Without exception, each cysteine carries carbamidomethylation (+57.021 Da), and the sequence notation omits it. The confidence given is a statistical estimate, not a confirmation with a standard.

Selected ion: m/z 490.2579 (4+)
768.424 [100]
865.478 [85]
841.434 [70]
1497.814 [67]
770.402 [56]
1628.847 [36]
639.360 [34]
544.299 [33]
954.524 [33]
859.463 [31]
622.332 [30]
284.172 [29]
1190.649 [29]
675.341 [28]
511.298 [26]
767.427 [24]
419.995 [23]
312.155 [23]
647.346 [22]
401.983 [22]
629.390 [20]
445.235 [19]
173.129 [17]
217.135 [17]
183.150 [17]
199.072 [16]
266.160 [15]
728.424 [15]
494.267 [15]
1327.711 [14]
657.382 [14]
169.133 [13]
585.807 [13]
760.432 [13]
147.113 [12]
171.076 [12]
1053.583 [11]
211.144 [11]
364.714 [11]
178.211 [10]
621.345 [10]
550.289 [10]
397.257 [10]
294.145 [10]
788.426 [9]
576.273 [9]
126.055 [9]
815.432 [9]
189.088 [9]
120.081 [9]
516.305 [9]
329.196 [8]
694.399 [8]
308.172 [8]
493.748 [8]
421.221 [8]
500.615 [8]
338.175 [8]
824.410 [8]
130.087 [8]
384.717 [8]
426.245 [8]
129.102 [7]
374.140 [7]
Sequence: ESLMGLHHVIAMQNIHK
Reliability: 99%
Competing matches: none close
Elemental formula: C85H140N26O23S2
Monoisotopic mass: 1957.0026 Da
Intensity explained: 48%
Precursor neutral mass: 1957.002 Da
Order taken from the database: E1-L3, G5-L6
Ion assignments:
- y7, 841.434
- y13, 1497.814
- y6, 770.402
- y14, 1628.847
- y5, 639.360
- y8, 954.524
- y5-NH3, 622.332
- y2, 284.172
- y10, 1190.649
- y4, 511.298
- b3-H2O, 312.155
- internal GLHH, 445.235
- b2-H2O, 199.072
- y2-H2O, 266.160
- y4-NH3, 494.267
- y11, 1327.711
- b11-H2O++, 585.807
- y1, 147.113
- y9, 1053.583
- b10-H2O++, 550.289
- y3, 397.257
- a2, 189.088
- internal GLH, 308.172
- b9-H2O++, 493.748
- y7++, 421.221
- y7-NH3, 824.410
- y1-NH3, 130.087
- y1-H2O, 129.102

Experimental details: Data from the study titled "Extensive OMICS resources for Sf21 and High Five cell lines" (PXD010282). The study's record names Spodoptera frugiperda and Trichoplusia ni. Conditions of this sample: strain: High Five; material: cells; extract: tryptic peptides, high pH reversed-phase prefractionated; method: MaxQuant Andromeda peak list, HCD FTMS. The sample was digested using trypsin. Fragment peaks have been charge-reduced to 1+ wherever their charge could be determined.